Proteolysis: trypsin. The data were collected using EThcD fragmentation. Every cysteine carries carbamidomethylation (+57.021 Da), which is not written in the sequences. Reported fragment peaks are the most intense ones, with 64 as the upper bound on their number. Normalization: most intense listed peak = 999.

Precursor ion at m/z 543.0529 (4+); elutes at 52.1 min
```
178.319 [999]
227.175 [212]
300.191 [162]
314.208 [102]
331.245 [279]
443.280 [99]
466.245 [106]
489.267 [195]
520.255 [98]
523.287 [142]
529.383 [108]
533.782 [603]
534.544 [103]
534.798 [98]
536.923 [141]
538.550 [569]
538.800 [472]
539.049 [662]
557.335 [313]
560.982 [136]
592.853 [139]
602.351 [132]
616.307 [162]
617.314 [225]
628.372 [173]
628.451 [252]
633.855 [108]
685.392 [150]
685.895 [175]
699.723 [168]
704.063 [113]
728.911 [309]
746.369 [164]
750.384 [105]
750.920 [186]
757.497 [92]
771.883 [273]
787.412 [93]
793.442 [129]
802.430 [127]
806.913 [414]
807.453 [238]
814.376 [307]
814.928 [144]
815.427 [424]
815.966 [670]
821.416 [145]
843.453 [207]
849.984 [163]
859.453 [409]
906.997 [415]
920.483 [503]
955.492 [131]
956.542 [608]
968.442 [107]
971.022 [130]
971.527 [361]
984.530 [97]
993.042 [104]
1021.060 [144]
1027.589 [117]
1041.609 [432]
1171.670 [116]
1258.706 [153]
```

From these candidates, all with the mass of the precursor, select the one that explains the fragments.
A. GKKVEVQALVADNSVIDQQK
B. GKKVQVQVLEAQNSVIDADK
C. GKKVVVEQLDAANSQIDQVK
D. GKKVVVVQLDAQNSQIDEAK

Best fit: C
Matched b, y, c and z ion counts: 8 for A, 5 for B, 21 for C and 7 for D.

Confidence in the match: 99%
Peaks accounted for: 331.245 c3 | 443.280 c8++ | 466.245 y8++ | 489.267 y4 | 523.287 b15+++ | 529.383 c5 | 538.550 precursor-H2O++++ | 538.800 precursor-NH3++++ | 539.049 precursor-NH3++++ iso1 | 557.335 c10++ | 560.982 b16+++ | 592.853 c11++ | 602.351 y5 | 628.372 c12++ | 628.451 c6 | 685.392 c13++ | 685.895 c13++ iso1 | 728.911 c14++ | 757.497 c7 | 771.883 z14++ | 802.430 z7+H | 821.416 z15++ | 906.997 c17++ | 920.483 z17++ | 971.022 c18++ | 984.530 z18++